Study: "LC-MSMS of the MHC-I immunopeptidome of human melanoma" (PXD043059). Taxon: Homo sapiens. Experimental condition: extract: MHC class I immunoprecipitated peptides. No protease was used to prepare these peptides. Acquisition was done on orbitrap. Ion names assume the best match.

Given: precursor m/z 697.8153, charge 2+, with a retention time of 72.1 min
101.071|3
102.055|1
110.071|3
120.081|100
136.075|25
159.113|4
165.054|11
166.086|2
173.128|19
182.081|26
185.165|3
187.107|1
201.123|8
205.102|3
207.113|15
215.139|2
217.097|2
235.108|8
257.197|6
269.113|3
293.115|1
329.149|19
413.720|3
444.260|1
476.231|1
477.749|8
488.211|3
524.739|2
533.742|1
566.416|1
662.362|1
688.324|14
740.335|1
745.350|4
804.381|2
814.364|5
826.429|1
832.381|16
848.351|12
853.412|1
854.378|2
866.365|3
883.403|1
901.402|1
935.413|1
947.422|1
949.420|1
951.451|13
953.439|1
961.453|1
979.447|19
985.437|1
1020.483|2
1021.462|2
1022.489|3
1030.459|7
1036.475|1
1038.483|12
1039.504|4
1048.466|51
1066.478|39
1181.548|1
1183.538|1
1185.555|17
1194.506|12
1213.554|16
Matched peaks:
m/z 182.081: y1 +Y
m/z 329.149: y2 +F
m/z 1194.506: y10
m/z 201.123: b2 +TV
m/z 444.260: b4 +SR
m/z 688.324: b6 +ED
m/z 745.350: b7 +G
m/z 832.381: b8 +S
m/z 979.447: b9 +F
m/z 1066.478: b10 +S
m/z 533.742: b10++
m/z 1213.554: b11 +F
m/z 814.364: b8-H2O
m/z 1048.466: b10-H2O
m/z 524.739: b10-H2O++
m/z 173.128: a2
m/z 804.381: a8
m/z 951.451: a9
m/z 1038.483: a10
m/z 1185.555: a11
m/z 159.113: internal VS-CO
m/z 187.107: internal VS
m/z 207.113: internal SF-CO
m/z 217.097: internal SF-H2O
m/z 235.108: internal SF
m/z 488.211: internal SRED
m/z 102.055: Imm-E
m/z 120.081: Imm-F
m/z 136.075: Imm-Y
Ranking:
1) TVSREDGSFSFY [99%]
Modified residues: none
Theoretical neutral mass: 1393.6150 Da
Precursor error: +0.7 ppm
Share of listed intensity explained: 82%
Backbone bonds with an ion: 8 of 11
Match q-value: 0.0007
Neutral mass: 1393.616 Da
Order taken from the database: T1-V2, S3-R4, E5-D6